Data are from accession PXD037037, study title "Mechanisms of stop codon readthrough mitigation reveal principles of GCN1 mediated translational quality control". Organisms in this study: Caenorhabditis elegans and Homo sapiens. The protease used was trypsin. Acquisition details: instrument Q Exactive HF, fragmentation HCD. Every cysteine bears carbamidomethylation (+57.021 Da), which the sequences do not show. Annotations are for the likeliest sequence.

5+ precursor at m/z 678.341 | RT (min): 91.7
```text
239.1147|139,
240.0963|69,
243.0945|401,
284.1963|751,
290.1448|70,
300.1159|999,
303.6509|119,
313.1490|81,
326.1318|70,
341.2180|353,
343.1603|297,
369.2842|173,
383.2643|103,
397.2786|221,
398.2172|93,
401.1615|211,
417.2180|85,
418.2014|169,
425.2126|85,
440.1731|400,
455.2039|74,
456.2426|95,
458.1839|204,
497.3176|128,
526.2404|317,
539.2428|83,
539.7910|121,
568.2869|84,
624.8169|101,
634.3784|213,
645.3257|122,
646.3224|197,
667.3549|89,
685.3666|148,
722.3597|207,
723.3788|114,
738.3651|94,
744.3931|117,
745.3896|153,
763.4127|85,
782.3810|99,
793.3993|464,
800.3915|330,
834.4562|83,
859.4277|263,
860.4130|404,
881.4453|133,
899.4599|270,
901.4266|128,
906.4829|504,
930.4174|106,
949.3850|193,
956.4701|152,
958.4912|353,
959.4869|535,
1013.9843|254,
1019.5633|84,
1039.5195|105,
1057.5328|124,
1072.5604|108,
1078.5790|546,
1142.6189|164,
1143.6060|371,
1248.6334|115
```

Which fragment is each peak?
284.1963 is int(VAL); 290.1448 is a(3); 313.1490 is int(PQS); 341.2180 is y(3); 343.1603 is int(LND); 397.2786 is int(VALL); 455.2039 is b(4); 456.2426 is int(LLND); 497.3176 is y(4); 526.2404 is b(5); 539.7910 is y(9)++; 624.8169 is b(12)++; 634.3784 is y(5); 722.3597 is b(7); 738.3651 is int(PFAEHR); 763.4127 is y(6); 793.3993 is b(8); 834.4562 is y(7); 901.4266 is y(15)++; 906.4829 is b(9); 1013.9843 is y(17)++; 1019.5633 is b(10); 1078.5790 is y(9); 1248.6334 is b(12)

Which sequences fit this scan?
{"PGYHAPVALLNDIPQSTEQYDPFAEHRPPK": 0.99}

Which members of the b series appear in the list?
b4, b5, b7, b8, b9, b10 and b12.

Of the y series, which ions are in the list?
y3, y4, y5, y6, y7, y9, y15 and y17.

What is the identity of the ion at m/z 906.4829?
The peak at m/z 906.4829 belongs to b(9), i.e. the first 9 residues (PGYHAPVAL), charge 1+.